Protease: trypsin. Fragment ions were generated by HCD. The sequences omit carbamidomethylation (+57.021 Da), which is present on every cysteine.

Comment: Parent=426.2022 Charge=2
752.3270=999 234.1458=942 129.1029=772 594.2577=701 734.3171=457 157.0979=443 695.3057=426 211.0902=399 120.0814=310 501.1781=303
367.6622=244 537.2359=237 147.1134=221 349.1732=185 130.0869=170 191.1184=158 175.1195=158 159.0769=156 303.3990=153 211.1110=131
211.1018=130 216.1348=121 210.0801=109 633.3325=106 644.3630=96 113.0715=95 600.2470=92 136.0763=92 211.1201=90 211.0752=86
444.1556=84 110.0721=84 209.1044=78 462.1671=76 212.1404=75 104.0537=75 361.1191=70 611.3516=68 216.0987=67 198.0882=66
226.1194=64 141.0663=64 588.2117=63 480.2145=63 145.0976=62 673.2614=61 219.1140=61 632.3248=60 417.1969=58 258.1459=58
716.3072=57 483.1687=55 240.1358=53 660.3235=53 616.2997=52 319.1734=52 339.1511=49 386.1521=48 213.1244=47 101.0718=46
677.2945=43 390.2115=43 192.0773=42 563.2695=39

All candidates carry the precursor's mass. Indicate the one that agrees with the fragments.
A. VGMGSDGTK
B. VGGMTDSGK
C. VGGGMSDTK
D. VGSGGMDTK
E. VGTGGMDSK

Option E. Ion types: b and y; matched: 4 for A, 4 for B, 4 for C, 4 for D and 10 for E.

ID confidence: 99%
Identified fragments: 752.3270 is y8, 234.1458 is y2, 129.1029 is a2, 594.2577 is y6, 734.3171 is y8-H2O, 157.0979 is b2, 695.3057 is y7, 367.6622 is y8-H2O++, 537.2359 is y5, 147.1134 is y1, 349.1732 is y3, 130.0869 is y1-NH3, 159.0769 is internal GT, 216.1348 is y2-H2O, 600.2470 is b7-H2O, 104.0537 is immonium M, 361.1191 is internal GGMD, 216.0987 is internal GTG, 198.0882 is internal GTG-H2O, 141.0663 is internal GT-H2O, 480.2145 is y4, 417.1969 is precursor-H2O++, 258.1459 is b3, 240.1358 is b3-H2O, 339.1511 is y7-H2O++, 677.2945 is y7-H2O